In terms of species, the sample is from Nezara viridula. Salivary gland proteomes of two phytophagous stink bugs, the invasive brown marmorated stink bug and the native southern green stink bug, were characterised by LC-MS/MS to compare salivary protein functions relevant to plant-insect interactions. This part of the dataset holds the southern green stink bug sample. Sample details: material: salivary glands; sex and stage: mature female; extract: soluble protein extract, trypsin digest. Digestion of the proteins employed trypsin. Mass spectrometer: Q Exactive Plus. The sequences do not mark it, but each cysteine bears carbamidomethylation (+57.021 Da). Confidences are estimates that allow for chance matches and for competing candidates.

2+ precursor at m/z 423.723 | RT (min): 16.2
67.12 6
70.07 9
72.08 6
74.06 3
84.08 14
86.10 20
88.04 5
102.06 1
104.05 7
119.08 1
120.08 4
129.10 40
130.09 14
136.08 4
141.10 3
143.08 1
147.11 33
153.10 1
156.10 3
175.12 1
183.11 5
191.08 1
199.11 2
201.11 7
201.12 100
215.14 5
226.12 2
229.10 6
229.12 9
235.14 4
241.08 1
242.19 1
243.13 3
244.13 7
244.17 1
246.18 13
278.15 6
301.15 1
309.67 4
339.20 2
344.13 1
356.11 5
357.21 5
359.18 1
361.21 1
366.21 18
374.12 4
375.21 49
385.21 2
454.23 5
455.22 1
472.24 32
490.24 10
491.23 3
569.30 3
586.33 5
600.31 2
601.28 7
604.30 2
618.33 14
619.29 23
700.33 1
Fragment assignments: {"147.11": "y1+", "278.15": "y2+", "375.21": "y3+", "618.33": "y5+", "309.67": "y5++", "366.21": "y6++", "229.12": "b2+", "357.21": "b3+", "472.24": "b4+", "569.30": "b5+", "700.33": "b6+", "129.10": "y1-H2O+", "130.09": "y1-NH3+", "600.31": "y5-H2O+", "301.15": "y5-NH3++", "339.20": "b3-H2O+", "454.23": "b4-H2O+", "88.04": "a1+", "201.12": "a2+", "201.11": "int(PM-CO)", "229.10": "int(PM)", "242.19": "int(LK)", "244.13": "int(KD)", "344.13": "int(DPM)", "70.07": "Imm-P", "84.08": "Imm-K-NH3", "86.10": "Imm-L/I", "104.05": "Imm-M"}
Possible sequences:
  DLKDPMK (0.75)
Neutral mass: 845.431 Da